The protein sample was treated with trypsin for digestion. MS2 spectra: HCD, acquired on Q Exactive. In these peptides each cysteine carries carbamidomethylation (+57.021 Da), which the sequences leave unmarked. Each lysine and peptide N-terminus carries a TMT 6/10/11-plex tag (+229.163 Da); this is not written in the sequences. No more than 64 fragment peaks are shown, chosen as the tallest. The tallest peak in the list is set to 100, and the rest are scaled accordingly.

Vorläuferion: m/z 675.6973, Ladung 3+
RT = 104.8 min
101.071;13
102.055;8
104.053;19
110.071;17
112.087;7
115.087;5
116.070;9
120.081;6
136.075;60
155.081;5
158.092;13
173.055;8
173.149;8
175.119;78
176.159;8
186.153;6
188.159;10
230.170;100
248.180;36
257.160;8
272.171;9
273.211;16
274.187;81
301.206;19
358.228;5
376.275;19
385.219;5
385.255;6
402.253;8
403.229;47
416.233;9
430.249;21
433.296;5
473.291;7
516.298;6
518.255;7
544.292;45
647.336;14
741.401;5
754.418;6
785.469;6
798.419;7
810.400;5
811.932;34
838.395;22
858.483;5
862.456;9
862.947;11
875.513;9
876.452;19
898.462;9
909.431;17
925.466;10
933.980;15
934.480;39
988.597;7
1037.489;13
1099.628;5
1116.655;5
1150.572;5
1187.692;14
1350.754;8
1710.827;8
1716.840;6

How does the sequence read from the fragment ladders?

Precursor m/z 675.6973, charge 3+, neutral mass 2024.070 Da.

y ions, from the C-terminus, starting at water plus a proton (19.018):
y1 175.119: +156.101 = R
y2 274.187: +99.068 = V
y3 403.229: +129.042 = E
y4 518.255: +115.026 = D
y5 875.513: +357.258 = K(+229.16)
y6 988.597: +113.084 = L/I
y7 1116.655: +128.058 = Q
y8 1187.692: +71.037 = A
y9 1350.754: +163.062 = Y
MH+ exceeds the last y ion by 674.32, corresponding to an unread stretch

In the b series, reading runs from the N-terminus and begins at a proton (1.007):
b1 301.206: +300.199 = A with the terminal +229.16
b2 430.249: +129.043 = E
b3 544.292: +114.043 = N
b5 838.395: +294.103 = a gap (could be F + M(+15.99), or M + Y, in either order)
b6 909.431: +71.036 = A
b7 1037.489: +128.058 = Q
b8 1150.572: +113.083 = L/I

Across the two ladders, b 544.292 to the complement of y 1350.754: 131.04 = M

The matched peptide is AENMYAQIKDEVR, calculated mass 2024.077 Da. The steps do not tell L from I, so the letters chosen there are not shown by the ladders.

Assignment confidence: firm
Peak identities:
230.170 intact tag
274.187 y2
175.119 y1
136.075 immonium Y
403.229 y3
544.292 b3
811.932 b10++
838.395 b5
430.249 b2
301.206 b1
104.053 immonium M
876.452 b11++
909.431 b6
273.211 a1
1187.692 y8
1037.489 b7
101.071 immonium Q
158.092 y1-NH3
862.947 y12++
875.513 y5
102.055 immonium E
257.160 y2-NH3
1350.754 y9
402.253 a2
112.087 immonium R-NH3
988.597 y6
518.255 y4
473.291 int(KD)
798.419 y11++
754.418 b9++
516.298 a3
741.401 y10++
1116.655 y7
1099.628 y7-NH3
810.400 a5
1150.572 b8
858.483 y5-NH3
385.219 y3-H2O